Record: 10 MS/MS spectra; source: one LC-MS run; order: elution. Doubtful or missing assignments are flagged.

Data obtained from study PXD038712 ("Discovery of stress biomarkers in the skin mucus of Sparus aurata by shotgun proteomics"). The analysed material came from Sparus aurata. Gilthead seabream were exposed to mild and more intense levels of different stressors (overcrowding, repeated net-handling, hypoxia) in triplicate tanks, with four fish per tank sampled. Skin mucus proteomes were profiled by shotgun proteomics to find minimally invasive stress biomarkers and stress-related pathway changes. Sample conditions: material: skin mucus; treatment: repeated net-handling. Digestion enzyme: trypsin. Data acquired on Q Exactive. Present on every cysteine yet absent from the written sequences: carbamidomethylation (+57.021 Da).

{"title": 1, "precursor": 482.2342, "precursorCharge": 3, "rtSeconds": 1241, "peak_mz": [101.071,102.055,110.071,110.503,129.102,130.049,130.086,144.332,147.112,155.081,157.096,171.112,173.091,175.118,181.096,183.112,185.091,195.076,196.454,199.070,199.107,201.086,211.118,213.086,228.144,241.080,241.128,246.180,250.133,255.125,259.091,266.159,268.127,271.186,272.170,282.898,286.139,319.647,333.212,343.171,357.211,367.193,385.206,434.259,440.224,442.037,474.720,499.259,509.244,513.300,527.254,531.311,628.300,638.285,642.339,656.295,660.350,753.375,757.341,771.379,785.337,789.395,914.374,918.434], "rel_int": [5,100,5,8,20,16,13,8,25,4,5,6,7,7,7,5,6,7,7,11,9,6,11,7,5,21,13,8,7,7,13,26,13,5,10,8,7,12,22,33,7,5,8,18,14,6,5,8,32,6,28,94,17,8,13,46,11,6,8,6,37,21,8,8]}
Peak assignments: {"147.112": "y(1) +K", "246.180": "y(2) +V", "333.212": "y(3) +S", "434.259": "y(4) +T", "531.311": "y(5) +P", "266.159": "y(5)^2", "660.350": "y(6) +E", "789.395": "y(7) +E", "918.434": "y(8) +E", "228.144": "b(2) +AR", "343.171": "b(3) +D", "440.224": "b(4) +P", "527.254": "b(5) +S", "656.295": "b(6) +E", "785.337": "b(7) +E", "914.374": "b(8) +E", "129.102": "y(1)-18", "130.086": "y(1)-17", "513.300": "y(5)-18", "642.339": "y(6)-18", "771.379": "y(7)-18", "211.118": "b(2)-17", "509.244": "b(5)-18", "255.125": "b(5)-18^2", "638.285": "b(6)-18", "319.647": "b(6)-18^2", "499.259": "a(5)", "628.300": "a(6)", "757.341": "a(7)", "157.096": "internal PS-28", "171.112": "internal PT-28", "181.096": "internal PT-18", "185.091": "internal PS", "199.107": "internal PT", "213.086": "internal DP", "241.080": "internal EE-18", "259.091": "internal EE", "268.127": "internal PTS-18", "286.139": "internal PTS", "385.206": "internal PTSV", "102.055": "E immonium"}
ID: ARDPSEEEPTSVK 99%
Theoretical neutral mass: 1443.6842 Da

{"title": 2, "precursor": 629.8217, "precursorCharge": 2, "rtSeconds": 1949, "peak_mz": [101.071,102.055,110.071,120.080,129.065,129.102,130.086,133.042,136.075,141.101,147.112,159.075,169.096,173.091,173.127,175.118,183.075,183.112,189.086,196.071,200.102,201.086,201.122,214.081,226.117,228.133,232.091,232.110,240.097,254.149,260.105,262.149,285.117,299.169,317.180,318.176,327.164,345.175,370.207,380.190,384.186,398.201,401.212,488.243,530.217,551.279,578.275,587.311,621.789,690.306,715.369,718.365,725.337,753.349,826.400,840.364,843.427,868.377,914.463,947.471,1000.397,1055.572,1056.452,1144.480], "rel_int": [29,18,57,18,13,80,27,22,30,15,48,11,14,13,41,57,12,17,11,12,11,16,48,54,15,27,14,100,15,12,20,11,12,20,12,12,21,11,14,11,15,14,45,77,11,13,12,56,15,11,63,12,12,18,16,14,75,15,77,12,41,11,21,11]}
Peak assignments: {"175.118": "y(1) +R", "401.212": "y(3) +PE", "488.243": "y(4) +S", "587.311": "y(5) +V", "715.369": "y(6) +Q", "843.427": "y(7) +Q", "914.463": "y(8) +A", "232.091": "b(3) +GSS", "345.175": "b(4) +L", "384.186": "y(3)-17", "826.400": "y(7)-17", "214.081": "b(3)-18", "327.164": "b(4)-18", "398.201": "b(5)-18", "317.180": "a(4)", "101.071": "Q immonium", "102.055": "E immonium"}
ID: GSSLAQQVSPER 99%
Theoretical neutral mass: 1257.6313 Da

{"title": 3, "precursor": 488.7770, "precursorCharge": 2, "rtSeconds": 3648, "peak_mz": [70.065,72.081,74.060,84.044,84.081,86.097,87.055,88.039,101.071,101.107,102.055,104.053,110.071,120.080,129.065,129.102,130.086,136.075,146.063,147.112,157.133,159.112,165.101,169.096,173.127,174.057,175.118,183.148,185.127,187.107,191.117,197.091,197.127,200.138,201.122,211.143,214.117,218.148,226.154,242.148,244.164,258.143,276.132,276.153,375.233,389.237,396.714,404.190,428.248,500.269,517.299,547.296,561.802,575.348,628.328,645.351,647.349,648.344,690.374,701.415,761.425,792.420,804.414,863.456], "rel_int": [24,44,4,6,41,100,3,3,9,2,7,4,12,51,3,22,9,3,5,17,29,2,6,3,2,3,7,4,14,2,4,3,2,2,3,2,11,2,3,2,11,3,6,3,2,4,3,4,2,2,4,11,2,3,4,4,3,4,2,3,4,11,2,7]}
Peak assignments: {"147.112": "y(1) +K", "276.153": "y(2) +E", "389.237": "y(3) +L", "517.299": "y(4) +Q", "645.351": "y(5) +Q", "792.420": "y(6) +F", "396.714": "y(6)^2", "863.456": "y(7) +A", "185.127": "b(2) +LA", "129.102": "y(1)-18", "130.086": "y(1)-17", "258.143": "y(2)-18", "500.269": "y(4)-17", "628.328": "y(5)-17", "157.133": "a(2)", "242.148": "internal QL", "276.132": "internal FQ", "404.190": "internal FQQ", "84.044": "E-18 immonium", "84.081": "K-17 immonium", "86.097": "L/I immonium", "101.071": "Q immonium", "101.107": "K immonium", "102.055": "E immonium", "120.080": "F immonium"}
ID: LAFQQLEK 99%
Theoretical neutral mass: 975.5389 Da

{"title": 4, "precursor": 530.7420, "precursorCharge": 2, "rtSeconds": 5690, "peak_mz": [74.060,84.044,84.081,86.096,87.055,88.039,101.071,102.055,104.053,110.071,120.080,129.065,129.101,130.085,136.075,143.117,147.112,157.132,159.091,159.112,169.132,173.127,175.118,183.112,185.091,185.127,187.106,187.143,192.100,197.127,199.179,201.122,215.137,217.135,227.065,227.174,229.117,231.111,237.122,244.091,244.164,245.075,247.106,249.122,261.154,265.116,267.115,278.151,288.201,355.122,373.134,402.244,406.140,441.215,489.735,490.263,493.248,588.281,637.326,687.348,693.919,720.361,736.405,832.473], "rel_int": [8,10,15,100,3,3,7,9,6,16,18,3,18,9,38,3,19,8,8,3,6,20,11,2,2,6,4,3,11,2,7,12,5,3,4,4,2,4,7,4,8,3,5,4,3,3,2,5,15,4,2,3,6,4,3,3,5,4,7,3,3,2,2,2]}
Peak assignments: {"175.118": "y(1) +R", "288.201": "y(2) +L", "490.263": "y(4) +SD", "637.326": "y(5) +F", "237.122": "y(4)-17^2", "406.140": "b(3)-18", "102.055": "a(1)", "249.122": "a(2)", "84.044": "E-18 immonium", "86.096": "L/I immonium", "88.039": "D immonium", "104.053": "M immonium", "120.080": "F immonium"}
ID: EFM(+15.99)FSDLR 95%
Theoretical neutral mass: 1059.4695 Da

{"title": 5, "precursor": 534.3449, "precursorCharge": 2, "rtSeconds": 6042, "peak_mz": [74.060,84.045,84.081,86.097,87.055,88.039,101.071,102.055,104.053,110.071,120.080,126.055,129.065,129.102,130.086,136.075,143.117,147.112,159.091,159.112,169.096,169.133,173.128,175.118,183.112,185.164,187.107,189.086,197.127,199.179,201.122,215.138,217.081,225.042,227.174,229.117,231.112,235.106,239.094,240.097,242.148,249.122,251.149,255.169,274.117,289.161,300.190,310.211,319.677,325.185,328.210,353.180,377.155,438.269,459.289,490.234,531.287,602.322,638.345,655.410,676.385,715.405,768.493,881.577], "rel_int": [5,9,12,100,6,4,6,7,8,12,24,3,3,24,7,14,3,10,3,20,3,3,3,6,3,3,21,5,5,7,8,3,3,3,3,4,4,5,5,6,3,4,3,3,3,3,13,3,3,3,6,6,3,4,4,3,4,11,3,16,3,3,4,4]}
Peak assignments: {"147.112": "y(1) +K", "459.289": "y(4) +LQA", "655.410": "y(6) +PV", "328.210": "y(6)^2", "768.493": "y(7) +L", "881.577": "y(8) +L", "187.107": "b(2) +SV", "300.190": "b(3) +L", "129.102": "y(1)-18", "130.086": "y(1)-17", "201.122": "y(2)-17", "169.096": "b(2)-18", "159.112": "a(2)", "169.133": "internal PV-28", "197.127": "internal PV", "199.179": "internal LL-28", "227.174": "internal LL", "242.148": "internal LQ", "310.211": "internal LPV", "438.269": "internal PVLQ", "84.045": "Q-17 immonium", "84.081": "K-17 immonium", "86.097": "L/I immonium", "101.071": "Q immonium"}
ID: SVLLPVLQAK 99%
Theoretical neutral mass: 1066.6750 Da

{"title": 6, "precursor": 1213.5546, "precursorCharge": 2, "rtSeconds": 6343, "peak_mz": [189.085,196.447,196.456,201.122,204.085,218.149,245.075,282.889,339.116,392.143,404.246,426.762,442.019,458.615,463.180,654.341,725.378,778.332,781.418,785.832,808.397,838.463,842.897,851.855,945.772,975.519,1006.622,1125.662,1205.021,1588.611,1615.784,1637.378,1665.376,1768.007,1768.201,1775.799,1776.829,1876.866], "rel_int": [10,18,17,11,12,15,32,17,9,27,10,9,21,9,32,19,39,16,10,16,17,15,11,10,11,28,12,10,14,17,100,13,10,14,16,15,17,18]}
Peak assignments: {"218.149": "y(2) +AK", "404.246": "y(4) +SV", "654.341": "y(6) +YS", "725.378": "y(7) +A", "838.463": "y(8) +I", "975.519": "y(9) +H", "1615.784": "y(15)", "808.397": "y(15)^2", "1876.866": "y(17) +TC", "245.075": "b(2) +DE", "392.143": "b(3) +F", "463.180": "b(4) +A", "1588.611": "b(14)", "201.122": "y(2)-17", "1205.021": "precursor-17^2", "189.085": "internal ST"}
ID: DEFASTCPADDEIHIAYSSVAK 90%
Theoretical neutral mass: 2425.0744 Da

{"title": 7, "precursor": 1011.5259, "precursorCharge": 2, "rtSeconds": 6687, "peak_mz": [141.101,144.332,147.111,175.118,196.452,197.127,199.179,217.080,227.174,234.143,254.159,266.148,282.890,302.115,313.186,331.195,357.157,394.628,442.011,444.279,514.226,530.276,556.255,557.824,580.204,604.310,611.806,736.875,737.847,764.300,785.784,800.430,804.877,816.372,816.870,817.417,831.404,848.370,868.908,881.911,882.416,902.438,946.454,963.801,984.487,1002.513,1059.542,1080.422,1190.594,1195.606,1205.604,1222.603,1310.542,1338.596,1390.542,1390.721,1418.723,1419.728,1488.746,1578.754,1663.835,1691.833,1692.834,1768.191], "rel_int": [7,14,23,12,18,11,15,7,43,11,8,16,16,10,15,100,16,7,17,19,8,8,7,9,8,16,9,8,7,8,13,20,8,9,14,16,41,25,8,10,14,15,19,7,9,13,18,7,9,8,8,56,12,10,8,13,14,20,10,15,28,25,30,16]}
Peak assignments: {"147.111": "y(1) +K", "234.143": "y(2) +S", "331.195": "y(3) +P", "444.279": "y(4) +L", "604.310": "y(5) +C", "800.430": "y(7) +PV", "254.159": "b(2) +RP", "817.417": "b(7)", "946.454": "b(8) +E", "1059.542": "b(9) +I", "530.276": "b(9)^2", "1222.603": "b(10) +Y", "611.806": "b(10)^2", "1418.723": "b(12) +PV", "1578.754": "b(13) +C", "1691.833": "b(14) +L", "313.186": "y(3)-18", "1390.721": "a(12)", "1663.835": "a(14)", "1002.513": "precursor-18^2", "197.127": "internal PV", "217.080": "internal TD", "357.157": "internal PVC", "1419.728": "b(12) isotope", "1692.834": "b(14) isotope"}
ID: RPVTFTDEIYPVCLPSK 99%
Theoretical neutral mass: 2021.0292 Da

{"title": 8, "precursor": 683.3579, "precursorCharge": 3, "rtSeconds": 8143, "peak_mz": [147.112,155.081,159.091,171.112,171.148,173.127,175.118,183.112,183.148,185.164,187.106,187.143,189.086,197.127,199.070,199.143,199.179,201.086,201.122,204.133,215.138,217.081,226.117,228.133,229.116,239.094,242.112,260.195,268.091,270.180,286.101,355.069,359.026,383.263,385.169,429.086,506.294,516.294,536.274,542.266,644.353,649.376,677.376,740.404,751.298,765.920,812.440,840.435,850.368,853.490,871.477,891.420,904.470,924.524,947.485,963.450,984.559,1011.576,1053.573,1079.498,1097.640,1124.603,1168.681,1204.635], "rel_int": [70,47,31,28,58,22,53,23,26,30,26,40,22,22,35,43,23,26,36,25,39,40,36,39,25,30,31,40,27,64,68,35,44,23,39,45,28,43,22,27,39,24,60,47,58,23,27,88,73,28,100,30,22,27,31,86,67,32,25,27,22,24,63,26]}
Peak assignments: {"147.112": "y(1) +K", "204.133": "y(2) +G", "542.266": "y(6)", "1204.635": "y(12)", "765.920": "y(15)^2 +VQV", "947.485": "y(18)^2 +SFE", "155.081": "b(2) +GP", "242.112": "b(3) +S", "187.106": "y(2)-17"}
ID: GPSFEVQVGLHELLGHGSGK 90%
Theoretical neutral mass: 2047.0487 Da
Looks chimeric with: YRIPFYMSTDCENLLK [z=3] - y(2) 260.195, b(5) 677.376, b(6) 840.435, y(7) 891.420, y(9) 1079.498

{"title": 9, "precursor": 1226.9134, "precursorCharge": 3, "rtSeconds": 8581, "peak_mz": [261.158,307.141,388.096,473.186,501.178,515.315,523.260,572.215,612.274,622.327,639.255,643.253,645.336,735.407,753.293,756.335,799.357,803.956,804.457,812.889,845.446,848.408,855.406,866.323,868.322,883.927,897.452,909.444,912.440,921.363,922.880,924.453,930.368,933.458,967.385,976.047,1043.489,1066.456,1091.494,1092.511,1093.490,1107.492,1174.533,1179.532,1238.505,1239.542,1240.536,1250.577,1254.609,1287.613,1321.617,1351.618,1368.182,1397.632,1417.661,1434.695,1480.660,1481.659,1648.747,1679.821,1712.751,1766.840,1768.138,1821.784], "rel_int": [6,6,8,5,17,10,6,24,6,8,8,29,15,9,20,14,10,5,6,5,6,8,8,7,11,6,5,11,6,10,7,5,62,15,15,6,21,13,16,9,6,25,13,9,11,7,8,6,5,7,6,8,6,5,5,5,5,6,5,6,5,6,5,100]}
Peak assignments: {"645.336": "y(5)", "1107.492": "y(9)", "1351.618": "y(11) +IM", "1480.660": "y(12) +E", "1712.751": "y(14) +TM", "523.260": "b(5)", "622.327": "b(6) +V", "735.407": "b(7) +L", "812.889": "b(16)^2", "848.408": "b(17)^2 +A", "1766.840": "b(18) +A", "883.927": "b(18)^2", "933.458": "b(19)^2 +V", "1043.489": "y(9)-64", "1174.533": "y(10)-64", "1287.613": "y(11)-64", "1648.747": "y(14)-64", "924.453": "b(19)-18^2", "1481.659": "y(12) isotope"}
ID: VSHQAVLSVDETGTEAAAVTTMEIMPMSM(+15.99)PEIMR 30%; VSHQAVLSVDETGTEAAAVTTMEIMPM(+15.99)SMPEIMR 30%; VSHQAVLSVDETGTEAAAVTTMEIM(+15.99)PMSMPEIMR 25%

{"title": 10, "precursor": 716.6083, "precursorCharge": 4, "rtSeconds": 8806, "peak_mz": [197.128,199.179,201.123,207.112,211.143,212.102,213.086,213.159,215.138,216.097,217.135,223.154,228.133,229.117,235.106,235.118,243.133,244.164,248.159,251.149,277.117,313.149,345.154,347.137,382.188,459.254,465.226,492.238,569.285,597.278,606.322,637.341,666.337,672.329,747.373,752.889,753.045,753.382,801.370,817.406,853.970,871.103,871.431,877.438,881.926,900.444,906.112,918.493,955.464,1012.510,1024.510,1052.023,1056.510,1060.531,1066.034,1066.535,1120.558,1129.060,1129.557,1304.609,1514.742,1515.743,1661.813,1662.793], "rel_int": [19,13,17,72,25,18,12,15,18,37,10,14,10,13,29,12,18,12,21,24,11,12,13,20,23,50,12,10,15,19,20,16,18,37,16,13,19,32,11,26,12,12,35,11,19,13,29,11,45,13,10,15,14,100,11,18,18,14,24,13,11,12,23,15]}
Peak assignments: {"248.159": "y(2) +TK", "459.254": "y(4) +PN", "606.322": "y(5) +F", "752.889": "y(13)^2", "817.406": "y(14)^2 +E", "881.926": "y(15)^2 +E", "955.464": "y(16)^2 +F", "1060.531": "y(18)^2 +PI", "1129.060": "y(19)^2 +H", "753.045": "y(19)^3", "906.112": "y(23)^3", "235.106": "b(2) +FS", "1052.023": "y(18)-17^2", "345.154": "b(3)-18", "1056.510": "b(18)-17^2", "207.112": "a(2)", "211.143": "internal PI", "212.102": "internal PN", "213.159": "internal IV", "216.097": "internal SQ", "223.154": "internal LH-28", "228.133": "internal NI", "235.118": "internal HP", "251.149": "internal LH", "277.117": "internal FE", "313.149": "internal PNT", "347.137": "internal SQM", "382.188": "internal MLH", "753.382": "y(19)^3 isotope", "1129.557": "y(19)^2 isotope"}
ID: FSQMLHPIFEEASNIVREEFPNTK 90%
Theoretical neutral mass: 2862.4011 Da